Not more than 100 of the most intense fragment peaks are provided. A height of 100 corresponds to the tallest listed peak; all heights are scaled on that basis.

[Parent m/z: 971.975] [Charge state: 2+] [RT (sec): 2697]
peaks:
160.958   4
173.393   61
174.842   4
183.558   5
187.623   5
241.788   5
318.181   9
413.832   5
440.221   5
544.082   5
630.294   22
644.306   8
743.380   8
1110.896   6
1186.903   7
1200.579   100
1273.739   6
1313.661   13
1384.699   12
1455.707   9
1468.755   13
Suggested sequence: DIVC(cam)AAIPEIEEELADR (prob. 90%)
Molecular formula: C82H135N21O31S; Calculated mass: 1941.9354 Da; Share of listed intensity explained: 50%; Bond coverage: 3 of 16; Source protein: Replication factor C large subunit (FEAC_00500, A0A0D8FXW2); Taxon: Ferrimicrobium acidiphilum; Neutral mass: 1941.935 Da
Fragment annotation: y10 (1200.579) | y11 (1313.661) | y12 (1384.699) | b6 (630.294) | b7 (743.380)

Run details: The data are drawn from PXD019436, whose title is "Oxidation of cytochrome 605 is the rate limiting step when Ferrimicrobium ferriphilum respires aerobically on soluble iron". In terms of species, the sample is from Ferrimicrobium acidiphilum DSM 19497. Proteolytic enzyme: trypsin. Spectra from Orbitrap Fusion, fragmentation method HCD.